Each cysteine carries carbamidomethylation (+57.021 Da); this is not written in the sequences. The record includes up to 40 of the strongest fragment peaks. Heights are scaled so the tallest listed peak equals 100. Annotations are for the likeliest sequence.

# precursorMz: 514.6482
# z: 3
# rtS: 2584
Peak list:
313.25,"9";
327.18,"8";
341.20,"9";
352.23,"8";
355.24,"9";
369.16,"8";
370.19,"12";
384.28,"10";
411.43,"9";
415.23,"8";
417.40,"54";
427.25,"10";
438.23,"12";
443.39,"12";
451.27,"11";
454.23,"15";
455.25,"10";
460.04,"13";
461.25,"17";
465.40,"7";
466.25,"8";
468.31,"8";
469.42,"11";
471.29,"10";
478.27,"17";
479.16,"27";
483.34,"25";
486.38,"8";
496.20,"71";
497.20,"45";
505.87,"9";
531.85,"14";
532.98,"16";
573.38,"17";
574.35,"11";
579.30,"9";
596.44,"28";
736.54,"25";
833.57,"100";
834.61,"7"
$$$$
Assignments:
573.38	y(5)
736.54	y(6)
369.16	y(6)(2+)
833.57	y(7)
417.40	y(7)(2+)
370.19	b(4)
483.34	b(5)
596.44	b(6)
355.24	b(7)(2+)
313.25	y(3)-18
352.23	b(4)-18
532.98	b(10)-18(2+)
834.61	y(7) 13C
Top hit: QAVAILIPYIEALK [near certain, 99%]
Mods: none
Monoisotopic mass: 1540.9229 Da
Share of listed intensity explained: 44%
Cleavages seen: 6 of 13
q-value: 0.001
Residues whose order the peaks leave open: Q1-A4, I10-K14

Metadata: Sample details: run type: fraction series; organism: Candidatus Nanohaloarchaeum antarcticus with Halorubrum lacusprofundi (enrichment co-culture); material: cells (whole cell protein extract); extract: SDS-PAGE gel slice, in-gel trypsin digest; fraction: gel slice 175-315 kDa. The digest was prepared with trypsin. Acquisition instrument: Orbitrap Fusion Lumos. Fragments were measured at unit resolution, so match them within 0.5 m/z.